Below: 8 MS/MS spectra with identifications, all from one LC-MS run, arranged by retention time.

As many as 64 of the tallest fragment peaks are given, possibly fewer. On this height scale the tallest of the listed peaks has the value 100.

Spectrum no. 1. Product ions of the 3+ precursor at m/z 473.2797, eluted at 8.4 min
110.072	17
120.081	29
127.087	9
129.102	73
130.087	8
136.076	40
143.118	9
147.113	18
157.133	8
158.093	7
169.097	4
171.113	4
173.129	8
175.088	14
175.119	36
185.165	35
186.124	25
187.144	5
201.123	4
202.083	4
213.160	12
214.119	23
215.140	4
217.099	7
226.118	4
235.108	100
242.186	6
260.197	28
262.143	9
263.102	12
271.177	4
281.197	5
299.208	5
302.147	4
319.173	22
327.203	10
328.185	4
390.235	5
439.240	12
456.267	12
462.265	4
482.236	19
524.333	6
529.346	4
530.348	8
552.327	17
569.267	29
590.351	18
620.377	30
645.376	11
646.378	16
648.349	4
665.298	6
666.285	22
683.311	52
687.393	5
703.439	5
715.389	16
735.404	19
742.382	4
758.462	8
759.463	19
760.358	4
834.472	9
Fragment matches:
147.113  y1 +K
262.143  y2 +D
390.235  y3 +K
590.351  y5 +SL
703.439  y6 +I
439.240  b4
552.327  b5 +L
715.389  b6 +Y
129.102  y1-18
130.087  y1-17
524.333  a5
687.393  a6
136.076  Imm-Y
Best hit: RPQGLYISLKDK (0.99)
Bonds covered: 7 of 11

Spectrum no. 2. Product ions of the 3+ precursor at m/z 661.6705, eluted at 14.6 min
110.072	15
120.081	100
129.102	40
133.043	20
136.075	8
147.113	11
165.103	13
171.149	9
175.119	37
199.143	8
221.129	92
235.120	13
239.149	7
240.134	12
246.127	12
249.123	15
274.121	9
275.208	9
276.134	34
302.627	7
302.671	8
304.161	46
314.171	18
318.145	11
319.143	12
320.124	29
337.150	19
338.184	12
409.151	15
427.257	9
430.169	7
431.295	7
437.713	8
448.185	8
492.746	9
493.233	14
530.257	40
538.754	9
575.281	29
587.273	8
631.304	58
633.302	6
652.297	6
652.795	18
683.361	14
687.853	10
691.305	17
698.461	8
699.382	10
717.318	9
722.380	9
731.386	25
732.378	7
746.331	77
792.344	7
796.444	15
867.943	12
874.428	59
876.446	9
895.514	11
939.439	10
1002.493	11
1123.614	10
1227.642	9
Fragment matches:
147.113  y1 +K
275.208  y2 +K
431.295  y4 +GV
698.461  y7 +GPI
1227.642  y14
731.386  y16^2 +PH
867.943  y18^2 +C[Carbamidomethyl]I
249.123  b2 +TF
409.151  b3 +C[Carbamidomethyl]
129.102  y1-18
699.382  y16-64^2
221.129  a2
110.072  Imm-H
120.081  Imm-F
133.043  Imm-C(cam)
Best hit: TFC[Carbamidomethyl]IPHGGGGPGM[Oxidation]GPIGVKK (0.90)
Bonds covered: 8 of 19

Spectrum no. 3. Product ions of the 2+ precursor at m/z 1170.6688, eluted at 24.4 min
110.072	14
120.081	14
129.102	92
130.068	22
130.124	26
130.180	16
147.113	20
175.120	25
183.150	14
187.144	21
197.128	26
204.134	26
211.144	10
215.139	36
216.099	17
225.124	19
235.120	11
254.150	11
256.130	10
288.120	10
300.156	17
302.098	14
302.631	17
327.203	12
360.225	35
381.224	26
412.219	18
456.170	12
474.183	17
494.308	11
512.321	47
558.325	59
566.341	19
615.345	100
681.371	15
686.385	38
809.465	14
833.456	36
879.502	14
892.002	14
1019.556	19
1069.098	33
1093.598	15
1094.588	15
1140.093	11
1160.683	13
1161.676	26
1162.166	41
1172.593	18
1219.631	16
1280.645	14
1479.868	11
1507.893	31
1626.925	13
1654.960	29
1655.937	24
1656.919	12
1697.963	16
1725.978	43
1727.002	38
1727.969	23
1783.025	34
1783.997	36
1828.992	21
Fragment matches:
147.113  y1 +K
204.134  y2 +G
360.225  y4 +GV
558.325  y6 +PT
615.345  y7 +G
686.385  y8 +A
833.456  y9 +F
1093.598  y11 +FI
809.465  y16^2
1828.992  y18 +PN
512.321  b5
879.502  b8 +PNR
1160.683  b11 +PIA
1507.893  b14 +SFI
1654.960  b15 +F
1725.978  b16 +A
1783.025  b17 +G
892.002  b17^2
1019.556  b20^2 +PTG
1069.098  b21^2 +V
494.308  b5-18
129.102  a2
1161.676  p-18^2
1162.166  p-17^2
183.150  int PI-28
211.144  int PI
256.130  int GPT
412.219  int PTGVG
120.081  Imm-F
Best hit: VGLKNPNRPIASFIFAGPTGVGK (0.99)
Bonds covered: 13 of 22

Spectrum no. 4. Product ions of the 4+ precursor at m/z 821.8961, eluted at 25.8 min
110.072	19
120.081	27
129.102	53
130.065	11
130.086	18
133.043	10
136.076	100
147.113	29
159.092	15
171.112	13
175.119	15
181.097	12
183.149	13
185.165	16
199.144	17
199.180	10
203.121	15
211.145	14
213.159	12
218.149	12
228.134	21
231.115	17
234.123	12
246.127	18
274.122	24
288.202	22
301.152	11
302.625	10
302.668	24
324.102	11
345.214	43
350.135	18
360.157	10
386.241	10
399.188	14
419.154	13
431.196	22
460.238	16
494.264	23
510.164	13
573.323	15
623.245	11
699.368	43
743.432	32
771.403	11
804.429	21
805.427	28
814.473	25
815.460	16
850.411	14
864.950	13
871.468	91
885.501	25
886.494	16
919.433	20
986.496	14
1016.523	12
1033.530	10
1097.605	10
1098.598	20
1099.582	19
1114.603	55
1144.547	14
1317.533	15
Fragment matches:
147.113  y1 +K
218.149  y2 +A
386.241  y4 +PA
699.368  y7 +PES
1144.547  y23^2
850.411  y25^3 +NF
350.135  b3 +DAY
510.164  b4 +C[Carbamidomethyl]
623.245  b5 +L
129.102  y1-18
130.086  y1-17
228.134  y5-18^2
110.072  Imm-H
120.081  Imm-F
133.043  Imm-C(cam)
136.076  Imm-Y
Best hit: DAYC[Carbamidomethyl]LLNFGDSITTDHISPAGSIHPESPAAK (0.90)
Bonds covered: 9 of 30

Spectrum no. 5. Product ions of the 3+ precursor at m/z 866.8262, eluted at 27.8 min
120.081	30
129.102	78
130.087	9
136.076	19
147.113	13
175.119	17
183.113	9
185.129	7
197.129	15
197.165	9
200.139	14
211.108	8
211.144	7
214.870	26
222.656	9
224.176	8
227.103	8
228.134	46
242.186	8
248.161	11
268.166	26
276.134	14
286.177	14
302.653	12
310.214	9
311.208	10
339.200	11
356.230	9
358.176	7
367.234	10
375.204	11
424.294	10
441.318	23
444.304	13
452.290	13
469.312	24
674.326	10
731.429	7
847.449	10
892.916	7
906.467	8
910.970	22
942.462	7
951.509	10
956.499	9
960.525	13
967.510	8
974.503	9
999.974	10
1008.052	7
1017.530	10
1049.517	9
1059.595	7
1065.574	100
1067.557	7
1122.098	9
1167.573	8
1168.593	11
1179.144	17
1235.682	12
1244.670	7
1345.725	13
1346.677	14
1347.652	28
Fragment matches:
175.119  y1 +R
444.304  y3 +LR
222.656  y3^2
910.970  y16^2
967.510  y17^2 +L
1065.574  y19^2 +PV
1179.144  y21^2 +NL
1235.682  y22^2 +L
242.186  b2 +KL
356.230  b3 +N
469.312  b4 +L
1008.052  y18-18^2
224.176  b2-18
339.200  b3-17
452.290  b4-17
441.318  a4
310.214  int LPV
120.081  Imm-F
Best hit: KLNLPVLPTTTIGSFPQTMDLRR (0.90)
Bonds covered: 8 of 22

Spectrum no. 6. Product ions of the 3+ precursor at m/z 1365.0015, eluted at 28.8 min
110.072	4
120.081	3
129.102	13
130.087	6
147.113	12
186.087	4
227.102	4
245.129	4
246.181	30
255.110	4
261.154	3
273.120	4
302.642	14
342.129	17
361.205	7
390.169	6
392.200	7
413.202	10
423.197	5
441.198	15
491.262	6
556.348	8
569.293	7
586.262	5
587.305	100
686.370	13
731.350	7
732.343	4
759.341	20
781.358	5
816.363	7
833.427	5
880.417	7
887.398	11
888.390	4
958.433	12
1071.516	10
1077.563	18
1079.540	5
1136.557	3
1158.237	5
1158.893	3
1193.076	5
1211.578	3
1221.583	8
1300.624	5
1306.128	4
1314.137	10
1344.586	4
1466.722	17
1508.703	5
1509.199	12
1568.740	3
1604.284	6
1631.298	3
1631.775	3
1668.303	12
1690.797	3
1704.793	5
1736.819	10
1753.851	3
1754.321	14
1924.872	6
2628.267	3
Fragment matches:
147.113  y1 +K
246.181  y2 +V
361.205  y3 +D
587.305  y5 +PE
686.370  y6 +V
833.427  y7 +F
1077.563  y9 +PF
1466.722  y12 +PYE
186.087  b2 +AN
273.120  b3 +S
759.341  b7
816.363  b8 +G
887.398  b9 +A
958.433  b10 +A
1071.516  b11 +L
1314.137  b25^2
1508.703  b28^2 +PYE
1753.851  b32^2
129.102  y1-18
130.087  y1-17
569.293  y5-18
255.110  b3-18
1211.578  b13-18
245.129  a3
731.350  a7
227.102  int EP
342.129  int PED
390.169  int PYE
441.198  int VPED
491.262  int PFFV
781.358  int PYEPFF
110.072  Imm-H
120.081  Imm-F
1509.199  b28^2 iso1
Best hit: ANSYSVHGAALGTNEVEATRQNLGWPYEPFFVPEDVK (0.90)
Bonds covered: 15 of 36

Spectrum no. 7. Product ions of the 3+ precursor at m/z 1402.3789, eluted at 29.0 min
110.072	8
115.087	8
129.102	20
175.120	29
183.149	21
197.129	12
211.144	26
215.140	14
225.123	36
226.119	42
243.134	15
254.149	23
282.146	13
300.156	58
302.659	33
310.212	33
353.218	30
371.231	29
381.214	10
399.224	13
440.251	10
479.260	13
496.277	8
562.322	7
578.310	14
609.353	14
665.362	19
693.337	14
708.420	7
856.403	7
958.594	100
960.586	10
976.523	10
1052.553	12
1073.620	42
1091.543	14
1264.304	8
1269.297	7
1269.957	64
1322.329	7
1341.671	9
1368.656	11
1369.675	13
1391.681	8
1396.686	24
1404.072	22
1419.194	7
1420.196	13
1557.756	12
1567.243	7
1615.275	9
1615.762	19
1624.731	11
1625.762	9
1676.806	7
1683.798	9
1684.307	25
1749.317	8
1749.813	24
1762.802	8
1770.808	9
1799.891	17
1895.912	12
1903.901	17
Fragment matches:
175.120  y1 +R
562.322  y4 +HIH
958.594  y8
1615.275  y28^2
1683.798  y29^2 +H
1749.317  y30^2 +M
243.134  b2 +EL
300.156  b3 +G
399.224  b4 +V
496.277  b5 +P
609.353  b6 +I
708.420  b7 +V
976.523  b9 +MH
1091.543  b10 +D
1567.243  b28^2
225.123  b2-18
282.146  b3-18
381.214  b4-18
1615.762  b29-17^2
215.140  a2
371.231  a4
1396.686  p-17^3
254.149  int GVP
310.212  int VPI
578.310  int PIVMH
693.337  int PIVMHD
110.072  Imm-H
1684.307  y29^2 iso1
1749.813  y30^2 iso1
Best hit: ELGVPIVMHDYLTGGFTANTTLAHYC[Carbamidomethyl]RDNGLLLHIHR (0.90)
Bonds covered: 13 of 36

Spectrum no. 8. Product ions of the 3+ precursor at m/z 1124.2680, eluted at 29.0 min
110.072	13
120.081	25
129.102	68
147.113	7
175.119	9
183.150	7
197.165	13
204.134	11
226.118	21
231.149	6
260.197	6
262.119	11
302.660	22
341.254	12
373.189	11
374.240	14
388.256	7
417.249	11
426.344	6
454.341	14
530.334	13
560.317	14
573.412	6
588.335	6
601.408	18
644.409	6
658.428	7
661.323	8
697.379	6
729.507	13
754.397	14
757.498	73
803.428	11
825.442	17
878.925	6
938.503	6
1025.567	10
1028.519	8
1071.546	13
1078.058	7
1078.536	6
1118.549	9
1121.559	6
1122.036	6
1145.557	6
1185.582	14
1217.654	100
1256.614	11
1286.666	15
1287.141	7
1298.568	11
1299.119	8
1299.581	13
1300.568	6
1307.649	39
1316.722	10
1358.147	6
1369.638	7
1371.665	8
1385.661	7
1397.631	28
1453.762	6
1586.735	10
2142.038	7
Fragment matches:
147.113  y1 +K
260.197  y2 +L
388.256  y3 +Q
588.335  y5 +AE
803.428  y7 +SQ
1217.654  y11
1316.722  y12 +V
1121.559  y20^2
1307.649  y24^2
341.254  b3 +KVI
454.341  b4 +L
601.408  b5 +F
658.428  b6 +G
757.498  b7 +V
129.102  y1-18
1299.119  y24-17^2
426.344  a4
573.412  a5
729.507  a7
226.118  int PGA
373.189  int PGAF
417.249  int LFGV
110.072  Imm-H
120.081  Imm-F
Best hit: KVILFGVPGAFTPTC[Carbamidomethyl]SNQHVPGFISQAEQLK (0.90)
Bonds covered: 13 of 30

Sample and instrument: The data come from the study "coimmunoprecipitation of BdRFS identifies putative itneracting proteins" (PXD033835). Organism(s): Brachypodium distachyon. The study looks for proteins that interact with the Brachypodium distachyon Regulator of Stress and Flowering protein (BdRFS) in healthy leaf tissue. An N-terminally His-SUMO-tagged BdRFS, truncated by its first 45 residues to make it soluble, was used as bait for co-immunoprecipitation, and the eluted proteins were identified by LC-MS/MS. The sample: material: leaf; health: healthy; extract: co-immunoprecipitation eluate, in-gel trypsin digest. Proteins were proteolysed with trypsin. MS/MS on Q Exactive HF, fragmentation by HCD.